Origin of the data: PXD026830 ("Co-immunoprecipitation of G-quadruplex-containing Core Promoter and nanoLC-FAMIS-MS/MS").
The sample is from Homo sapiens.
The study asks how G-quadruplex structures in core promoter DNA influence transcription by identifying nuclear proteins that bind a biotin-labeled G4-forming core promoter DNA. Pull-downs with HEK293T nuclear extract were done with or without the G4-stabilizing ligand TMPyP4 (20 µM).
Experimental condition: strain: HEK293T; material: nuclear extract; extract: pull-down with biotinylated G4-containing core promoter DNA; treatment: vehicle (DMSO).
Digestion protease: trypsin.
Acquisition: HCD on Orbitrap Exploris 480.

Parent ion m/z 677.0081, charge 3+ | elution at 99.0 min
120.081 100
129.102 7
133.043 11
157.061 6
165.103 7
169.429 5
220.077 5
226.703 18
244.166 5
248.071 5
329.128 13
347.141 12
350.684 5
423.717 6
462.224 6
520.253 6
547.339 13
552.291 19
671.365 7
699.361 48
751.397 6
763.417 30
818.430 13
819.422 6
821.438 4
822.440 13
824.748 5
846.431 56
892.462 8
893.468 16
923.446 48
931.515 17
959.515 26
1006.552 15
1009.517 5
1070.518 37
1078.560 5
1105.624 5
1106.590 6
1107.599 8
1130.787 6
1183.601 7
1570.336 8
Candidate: (+57.02)-RPPSGFFLFC(+57.02)SEFRPK (low)
Neutral mass: 2028.002 Da
Peak labels: 120.081 is imm F | 846.431 is b(7) | 699.361 is b(6) | 923.446 is y(7) | 1070.518 is y(8) | 763.417 is y(6) | 959.515 is b(8) | 552.291 is b(5) | 931.515 is a(8) | 547.339 is y(4) | 818.430 is a(7) | 133.043 is imm C(cam) | 1107.599 is b(9) 13C | 1183.601 is y(9) | 671.365 is a(6) | 129.102 is y(1)-H2O | 1106.590 is b(9) | 462.224 is y(7)++ | 423.717 is b(7)++ | 520.253 is internal SEFR | 220.077 is internal C(+57.02)S-CO | 248.071 is internal C(+57.02)S | 244.166 is y(2)